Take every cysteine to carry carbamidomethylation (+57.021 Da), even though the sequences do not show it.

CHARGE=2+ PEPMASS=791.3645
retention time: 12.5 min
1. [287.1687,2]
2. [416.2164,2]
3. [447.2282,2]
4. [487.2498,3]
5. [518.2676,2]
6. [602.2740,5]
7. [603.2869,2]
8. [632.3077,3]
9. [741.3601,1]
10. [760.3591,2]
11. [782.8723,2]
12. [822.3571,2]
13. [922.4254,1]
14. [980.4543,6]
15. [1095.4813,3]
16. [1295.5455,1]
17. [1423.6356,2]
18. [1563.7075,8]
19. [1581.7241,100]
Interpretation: TGKEADGYQNAGASGR
Estimated confidence: high
Modified residues: none; Elemental formula: C63H100N22O26; Theoretical neutral mass: 1580.7179 Da; Precursor error: -2.2 ppm; Matched intensity: 91%; Bond coverage: 9 of 15; Protein match: Vitamin B12 receptor (CCNA_01826, A0A0H3C7I0); Location: 221-236; Organism: Caulobacter vibrioides; Neutral mass: 1580.714 Da
Peak assignments: [(447.2282, "y5+"), (518.2676, "y6+"), (632.3077, "y7+"), (760.3591, "y8+"), (980.4543, "y10+"), (1095.4813, "y11+"), (1295.5455, "y13+"), (1423.6356, "y14+"), (287.1687, "b3+"), (416.2164, "b4+"), (487.2498, "b5+"), (602.2740, "b6+"), (822.3571, "b8+"), (1581.7241, "parent+")]

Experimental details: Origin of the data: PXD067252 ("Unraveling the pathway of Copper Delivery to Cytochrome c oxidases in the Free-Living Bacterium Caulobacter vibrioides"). The sample was prepared from Caulobacter vibrioides NA1000. Experimental condition: strain: NA1000; material: whole cells. The protease used was trypsin. What were the spectra measured on? timsTOF Pro.